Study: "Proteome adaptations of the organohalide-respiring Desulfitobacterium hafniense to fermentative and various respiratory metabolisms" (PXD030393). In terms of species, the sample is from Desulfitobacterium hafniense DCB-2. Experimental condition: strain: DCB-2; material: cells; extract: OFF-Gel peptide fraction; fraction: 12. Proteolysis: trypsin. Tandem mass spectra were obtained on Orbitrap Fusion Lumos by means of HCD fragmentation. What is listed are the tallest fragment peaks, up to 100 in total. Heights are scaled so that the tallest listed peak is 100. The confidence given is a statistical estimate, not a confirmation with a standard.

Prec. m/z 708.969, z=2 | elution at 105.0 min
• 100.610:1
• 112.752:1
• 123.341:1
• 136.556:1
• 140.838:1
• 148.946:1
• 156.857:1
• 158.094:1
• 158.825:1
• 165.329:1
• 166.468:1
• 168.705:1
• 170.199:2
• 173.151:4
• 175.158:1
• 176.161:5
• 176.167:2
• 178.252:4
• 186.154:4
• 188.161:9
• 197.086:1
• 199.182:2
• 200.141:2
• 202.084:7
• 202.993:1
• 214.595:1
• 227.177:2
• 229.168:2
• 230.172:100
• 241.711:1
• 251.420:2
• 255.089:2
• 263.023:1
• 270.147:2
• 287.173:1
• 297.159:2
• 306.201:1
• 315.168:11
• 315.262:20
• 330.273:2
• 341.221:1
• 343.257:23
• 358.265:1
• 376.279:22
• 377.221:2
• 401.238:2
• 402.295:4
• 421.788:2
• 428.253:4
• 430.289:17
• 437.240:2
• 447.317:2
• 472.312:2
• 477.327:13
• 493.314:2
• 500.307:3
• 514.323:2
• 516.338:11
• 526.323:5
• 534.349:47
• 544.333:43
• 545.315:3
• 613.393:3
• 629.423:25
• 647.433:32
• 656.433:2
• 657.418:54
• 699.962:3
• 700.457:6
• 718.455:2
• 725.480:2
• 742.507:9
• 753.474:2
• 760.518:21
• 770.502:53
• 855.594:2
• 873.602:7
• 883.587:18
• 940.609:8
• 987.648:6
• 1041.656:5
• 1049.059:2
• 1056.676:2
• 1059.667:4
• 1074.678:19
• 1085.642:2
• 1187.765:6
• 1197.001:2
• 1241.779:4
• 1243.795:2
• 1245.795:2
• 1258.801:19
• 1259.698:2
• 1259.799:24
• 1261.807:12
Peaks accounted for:
- internal LL-28, 199.182
- internal SN, 202.084
- internal LL, 227.177
- intact tag, 230.172
- internal SNL-18, 297.159
- internal SNL, 315.168
- a1, 315.262
- internal NLL, 341.221
- b1, 343.257
- y1-18, 358.265
- y1, 376.279
- a2, 402.295
- internal SNLL, 428.253
- b2, 430.289
- y2, 477.327
- a3, 516.338
- b3-18, 526.323
- y3, 534.349
- b3, 544.333
- y4-18, 629.423
- y4, 647.433
- b4, 657.418
- prec-18^2, 699.962
- prec-17^2, 700.457
- y5-18, 742.507
- b5-17, 753.474
- y5, 760.518
- b5, 770.502
- y6-18, 855.594
- y6, 873.602
- b6, 883.587
- b7, 940.609
- y7, 987.648
- b8, 1041.656
- y8-18, 1056.676
- y8, 1074.678
Hits:
1. [+229.1629]-LSNLLLGTK[+229.1629] [99%]
Modifications: a TMT 6/10/11-plex tag on the N-terminus and a TMT 6/10/11-plex tag on K9 | Molecular formula: C59[13C]8H119N13[15N]2O17 | Theoretical neutral mass: 1415.9117 Da | Intensity explained: 78% | Backbone bonds with an ion: 8 of 8 | Protein: NERD domain protein (Dhaf_2594, B8FVB2) | Location: 80-88 | Measured neutral mass: 1415.923 Da | Residues whose order the peaks leave open: none